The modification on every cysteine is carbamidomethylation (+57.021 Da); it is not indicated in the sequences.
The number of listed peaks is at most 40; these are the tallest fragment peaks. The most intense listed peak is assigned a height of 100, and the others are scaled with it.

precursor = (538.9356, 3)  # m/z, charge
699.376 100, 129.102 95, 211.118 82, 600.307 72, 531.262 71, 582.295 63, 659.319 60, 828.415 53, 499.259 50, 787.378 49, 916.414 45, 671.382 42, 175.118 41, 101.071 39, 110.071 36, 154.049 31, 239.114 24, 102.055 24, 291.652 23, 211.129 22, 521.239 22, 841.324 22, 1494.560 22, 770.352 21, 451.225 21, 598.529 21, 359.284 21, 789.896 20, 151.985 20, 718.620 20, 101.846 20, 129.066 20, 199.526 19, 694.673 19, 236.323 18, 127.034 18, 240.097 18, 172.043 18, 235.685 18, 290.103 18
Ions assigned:
mz,ion
175.12,y(1)
531.26,y(4)
659.32,y(5)
787.38,y(6)
916.41,y(7)
499.26,b(4)
600.31,b(5)
699.38,b(6)
828.42,b(7)
770.35,y(6)-NH3
582.30,b(5)-H2O
291.65,b(5)-H2O++
671.38,a(6)
101.07,Q immonium
102.06,E immonium
Plausible peptides: {"RVNETVEQQNQNR": "99%"}
PTMs: none | Formula: C63H107N25O25 | Theoretical neutral mass: 1613.7870 Da | Error: -1.3 ppm | Intensity explained: 53% | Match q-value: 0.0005 | Source protein: Glutamic acid-rich protein-like (LOC116293607, A0A6P8HPD5) | Position in protein: 659-671 | Measured neutral mass: 1613.785 Da

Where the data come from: Sampled organism(s): Actinia fragacea. Sample conditions: material: nematocysts; extract: SDT buffer protein extract, trypsin digest. The peptides come from proteins digested with trypsin. Instrument = Q Exactive HF.